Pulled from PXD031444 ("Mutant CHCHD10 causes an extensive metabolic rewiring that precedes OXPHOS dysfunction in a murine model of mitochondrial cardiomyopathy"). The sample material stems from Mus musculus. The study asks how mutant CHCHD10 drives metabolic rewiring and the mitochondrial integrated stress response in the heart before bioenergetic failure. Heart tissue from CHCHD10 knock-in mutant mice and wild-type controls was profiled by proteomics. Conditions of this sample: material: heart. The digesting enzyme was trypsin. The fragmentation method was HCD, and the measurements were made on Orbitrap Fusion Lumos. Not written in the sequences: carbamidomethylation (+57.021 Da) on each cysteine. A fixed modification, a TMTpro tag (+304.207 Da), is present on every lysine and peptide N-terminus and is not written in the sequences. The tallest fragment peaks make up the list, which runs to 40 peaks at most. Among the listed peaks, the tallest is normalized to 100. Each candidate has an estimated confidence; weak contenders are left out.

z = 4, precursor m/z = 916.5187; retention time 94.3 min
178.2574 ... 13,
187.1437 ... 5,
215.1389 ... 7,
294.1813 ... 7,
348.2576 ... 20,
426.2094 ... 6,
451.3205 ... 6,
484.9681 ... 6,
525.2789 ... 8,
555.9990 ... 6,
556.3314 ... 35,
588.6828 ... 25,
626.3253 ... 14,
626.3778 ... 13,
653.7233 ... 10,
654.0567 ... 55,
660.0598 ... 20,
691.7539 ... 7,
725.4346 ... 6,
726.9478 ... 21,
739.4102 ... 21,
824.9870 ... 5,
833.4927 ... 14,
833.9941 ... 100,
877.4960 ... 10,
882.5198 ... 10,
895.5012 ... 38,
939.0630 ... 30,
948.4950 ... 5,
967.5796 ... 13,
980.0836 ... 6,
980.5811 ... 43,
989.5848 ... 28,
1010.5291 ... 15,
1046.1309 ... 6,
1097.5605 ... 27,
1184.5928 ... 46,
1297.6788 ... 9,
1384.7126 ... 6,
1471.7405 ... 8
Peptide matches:
  KYRIPADVDPLTITSSLSSDGVLTVN(-17.03)GPR 0.70
  anything else 0.30
Fragment ions: 187.14 = int. LT-CO, 215.14 = int. LT, 426.21 = y4+, 484.97 = b7+++, 525.28 = y5+, 556.33 = b9+++, 588.68 = b10+++, 626.33 = y6+, 626.38 = b11+++, 660.06 = b12+++, 726.95 = b7++, 739.41 = y7+, 824.99 = b9-H2O++, 833.99 = b9++, 877.50 = y9-H2O+, 882.52 = b10++, 895.50 = y9+, 939.06 = b11++, 980.58 = b12-H2O++, 989.58 = b12++, 1010.53 = y10+, 1046.13 = b13++, 1097.56 = y11+, 1184.59 = y12+, 1297.68 = y13+, 1384.71 = y14+, 1471.74 = y15+